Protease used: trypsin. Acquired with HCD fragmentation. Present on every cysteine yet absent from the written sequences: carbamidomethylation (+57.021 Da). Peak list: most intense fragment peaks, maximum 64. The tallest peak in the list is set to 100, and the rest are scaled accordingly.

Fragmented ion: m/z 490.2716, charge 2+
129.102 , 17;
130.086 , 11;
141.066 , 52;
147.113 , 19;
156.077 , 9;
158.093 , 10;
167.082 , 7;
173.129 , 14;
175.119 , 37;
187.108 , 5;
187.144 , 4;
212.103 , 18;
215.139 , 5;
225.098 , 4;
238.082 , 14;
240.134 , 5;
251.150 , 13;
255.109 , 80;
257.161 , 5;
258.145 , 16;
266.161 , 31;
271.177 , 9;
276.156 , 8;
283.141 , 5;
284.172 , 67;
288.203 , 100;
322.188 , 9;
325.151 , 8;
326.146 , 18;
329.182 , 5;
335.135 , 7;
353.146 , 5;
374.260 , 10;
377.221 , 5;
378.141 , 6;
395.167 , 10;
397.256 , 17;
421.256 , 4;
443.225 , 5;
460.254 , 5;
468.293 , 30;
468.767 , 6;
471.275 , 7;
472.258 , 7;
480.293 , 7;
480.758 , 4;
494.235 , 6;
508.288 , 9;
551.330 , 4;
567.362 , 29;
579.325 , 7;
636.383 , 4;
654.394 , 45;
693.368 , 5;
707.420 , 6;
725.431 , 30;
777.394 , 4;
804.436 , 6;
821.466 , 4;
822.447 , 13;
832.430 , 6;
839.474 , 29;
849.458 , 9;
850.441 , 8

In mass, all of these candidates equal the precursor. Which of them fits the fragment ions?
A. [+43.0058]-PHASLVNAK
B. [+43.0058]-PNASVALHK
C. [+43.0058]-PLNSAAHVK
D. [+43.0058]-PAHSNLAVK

Answer: B

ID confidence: 99%
Peak labels: 129.10 [y1-H2O], 130.09 [y1-NH3], 141.07 [b1], 147.11 [y1], 187.11 [internal-SV], 238.08 [b2-NH3], 240.13 [internal-ASV-H2O], 251.15 [internal-LH], 255.11 [b2], 258.15 [internal-ASV], 266.16 [y2-H2O], 284.17 [y2], 322.19 [internal-ALH], 326.15 [b3], 329.18 [internal-ASVA], 395.17 [b4-H2O], 397.26 [y3], 421.26 [internal-VALH], 468.29 [y4], 494.24 [b5-H2O], 567.36 [y5], 636.38 [y6-H2O], 654.39 [y6], 707.42 [y7-H2O], 725.43 [y7], 821.47 [y8-H2O], 822.45 [y8-NH3], 839.47 [y8]